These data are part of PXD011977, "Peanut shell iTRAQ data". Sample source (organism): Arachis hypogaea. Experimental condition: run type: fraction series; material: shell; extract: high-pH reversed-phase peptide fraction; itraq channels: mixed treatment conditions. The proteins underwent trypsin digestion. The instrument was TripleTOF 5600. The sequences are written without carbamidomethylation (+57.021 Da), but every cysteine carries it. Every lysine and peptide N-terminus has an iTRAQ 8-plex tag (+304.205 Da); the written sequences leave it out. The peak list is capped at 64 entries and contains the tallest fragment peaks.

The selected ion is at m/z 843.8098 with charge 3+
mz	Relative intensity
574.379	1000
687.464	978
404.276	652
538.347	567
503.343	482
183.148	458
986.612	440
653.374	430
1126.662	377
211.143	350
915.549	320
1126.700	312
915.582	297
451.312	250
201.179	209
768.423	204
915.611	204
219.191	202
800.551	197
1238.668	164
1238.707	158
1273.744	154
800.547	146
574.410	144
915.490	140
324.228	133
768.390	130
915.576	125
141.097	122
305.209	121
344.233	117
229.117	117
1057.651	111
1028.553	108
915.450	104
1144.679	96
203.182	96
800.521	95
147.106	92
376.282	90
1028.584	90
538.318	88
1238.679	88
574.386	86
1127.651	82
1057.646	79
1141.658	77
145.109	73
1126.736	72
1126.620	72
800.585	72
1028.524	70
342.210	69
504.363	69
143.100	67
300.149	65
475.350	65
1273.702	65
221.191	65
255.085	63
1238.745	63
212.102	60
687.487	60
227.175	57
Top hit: VVALLDAASFPILFDN(+0.98)SK (secure)
Modifications: deamidation on N16 | Calculated monoisotopic mass: 2528.4352 Da | Precursor mass error: -10.9 ppm | Share of listed intensity explained: 58% | Observed mass: 2528.408 Da | Residues the ladder does not order: none
Peak annotations: 451.312 = y1, 538.347 = y2, 653.374 = y3, 768.390 = y4, 915.490 = y5, 1028.553 = y6, 1141.658 = y7, 1238.679 = y8, 404.276 = b1, 503.343 = b2, 574.386 = b3, 687.464 = b4, 800.551 = b5, 915.582 = b6, 986.612 = b7, 1057.651 = b8, 1144.679 = b9, 1126.662 = b9-18, 1273.744 = b10-18, 376.282 = a1, 475.350 = a2, 183.148 = internal PI-28, 211.143 = internal PI, 227.175 = internal LL, 229.117 = internal LD, 324.228 = internal PIL, 305.209 = tag ion